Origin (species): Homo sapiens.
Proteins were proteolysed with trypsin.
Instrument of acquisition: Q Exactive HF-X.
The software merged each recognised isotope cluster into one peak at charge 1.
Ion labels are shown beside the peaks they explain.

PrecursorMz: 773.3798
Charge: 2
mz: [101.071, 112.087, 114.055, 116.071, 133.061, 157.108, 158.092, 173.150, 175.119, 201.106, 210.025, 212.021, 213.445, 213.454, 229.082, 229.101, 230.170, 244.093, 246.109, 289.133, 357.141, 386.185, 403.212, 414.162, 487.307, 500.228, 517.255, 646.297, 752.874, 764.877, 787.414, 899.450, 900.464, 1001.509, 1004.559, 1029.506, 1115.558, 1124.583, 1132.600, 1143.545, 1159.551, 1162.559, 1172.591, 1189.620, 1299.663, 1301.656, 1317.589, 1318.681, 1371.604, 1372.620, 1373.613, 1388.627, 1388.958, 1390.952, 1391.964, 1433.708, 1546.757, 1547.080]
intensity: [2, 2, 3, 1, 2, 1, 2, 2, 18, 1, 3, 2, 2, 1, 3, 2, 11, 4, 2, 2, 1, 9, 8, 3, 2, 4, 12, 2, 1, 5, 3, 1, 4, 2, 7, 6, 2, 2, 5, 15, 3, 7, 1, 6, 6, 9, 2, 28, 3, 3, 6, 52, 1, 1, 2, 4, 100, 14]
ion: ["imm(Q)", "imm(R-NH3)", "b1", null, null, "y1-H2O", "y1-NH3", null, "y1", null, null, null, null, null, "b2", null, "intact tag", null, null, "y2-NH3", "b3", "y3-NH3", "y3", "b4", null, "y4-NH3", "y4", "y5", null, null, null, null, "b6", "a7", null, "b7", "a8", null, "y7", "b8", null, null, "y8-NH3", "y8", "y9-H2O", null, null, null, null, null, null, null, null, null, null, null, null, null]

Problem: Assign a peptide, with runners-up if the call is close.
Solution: (ac)-ADQGEK(tmt)ENPMR
Match confidence: confident, 99%

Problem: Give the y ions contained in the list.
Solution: y1, y3, y4, y5, y7 and y8.